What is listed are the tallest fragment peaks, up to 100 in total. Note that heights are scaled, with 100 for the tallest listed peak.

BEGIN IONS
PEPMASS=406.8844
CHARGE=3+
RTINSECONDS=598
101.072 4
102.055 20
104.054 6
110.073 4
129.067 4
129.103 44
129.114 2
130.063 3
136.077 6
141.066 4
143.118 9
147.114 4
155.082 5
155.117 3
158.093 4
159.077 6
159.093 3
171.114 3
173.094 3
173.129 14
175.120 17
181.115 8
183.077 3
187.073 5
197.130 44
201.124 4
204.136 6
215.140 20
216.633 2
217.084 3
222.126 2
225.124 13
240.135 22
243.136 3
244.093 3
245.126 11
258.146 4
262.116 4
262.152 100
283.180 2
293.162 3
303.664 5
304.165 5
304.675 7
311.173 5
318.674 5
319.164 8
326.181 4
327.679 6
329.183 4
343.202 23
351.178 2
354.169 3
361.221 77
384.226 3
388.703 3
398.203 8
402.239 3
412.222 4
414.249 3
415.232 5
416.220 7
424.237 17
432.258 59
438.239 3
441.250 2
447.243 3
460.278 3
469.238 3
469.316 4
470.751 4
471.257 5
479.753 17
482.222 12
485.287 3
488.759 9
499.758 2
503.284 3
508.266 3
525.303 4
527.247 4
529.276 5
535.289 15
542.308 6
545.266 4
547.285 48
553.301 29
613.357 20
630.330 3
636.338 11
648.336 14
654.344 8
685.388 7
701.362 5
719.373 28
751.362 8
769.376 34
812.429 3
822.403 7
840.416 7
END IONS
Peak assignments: 102.055 = a1 | 129.114 = immonium R | 143.118 = internal AV-CO | 155.082 = internal AT-H2O | 158.093 = y1-NH3 | 159.077 = internal DA-CO | 171.114 = internal AV | 173.094 = internal AT | 175.120 = y1 | 181.115 = y3(2+) | 187.073 = internal DA | 215.140 = a2 | 216.633 = y4(2+) | 217.084 = internal TD | 225.124 = b2-H2O | 240.135 = internal EK-H2O | 243.136 = b2 | 245.126 = y2-NH3 | 258.146 = internal EK | 262.152 = y2 | 311.173 = internal EKA-H2O | 327.679 = b6-H2O(2+) | 329.183 = internal EKA | 354.169 = b3-H2O | 361.221 = y3 | 414.249 = y4-H2O | 415.232 = y4-NH3 | 416.220 = internal KATD | 424.237 = y8(2+) | 432.258 = y4 | 479.753 = y9-H2O(2+) | 488.759 = y9(2+) | 529.276 = y5-H2O | 547.285 = y5 | 553.301 = b5-H2O | 630.330 = y6-H2O | 648.336 = y6 | 654.344 = b6-H2O | 701.362 = y7-H2O | 719.373 = y7 | 769.376 = b7-H2O | 840.416 = b8-H2O
Hits:
1) ELEKATDAVSR | firm, 99%
PTMs: none | Chemical formula: C50H87N15O20 | Calculated mass: 1217.6252 Da | Precursor mass error: +5.1 ppm | Cleavages seen: 9 of 10 | Source protein: F420-dependent methylenetetrahydromethanopterin dehydrogenase (mtd, Q6M099) | Location: 247-257 | Species: Methanococcus maripaludis

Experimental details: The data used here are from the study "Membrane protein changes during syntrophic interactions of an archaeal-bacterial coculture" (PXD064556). The study's record names Nitratidesulfovibrio vulgaris str. Hildenborough and Methanococcus maripaludis S2. Sample details: material: whole cells; medium: CCMA medium, anaerobic, 37 °C; time: stationary phase. Proteolysis was carried out with trypsin. Recorded with HCD fragmentation (instrument: Orbitrap Exploris 480).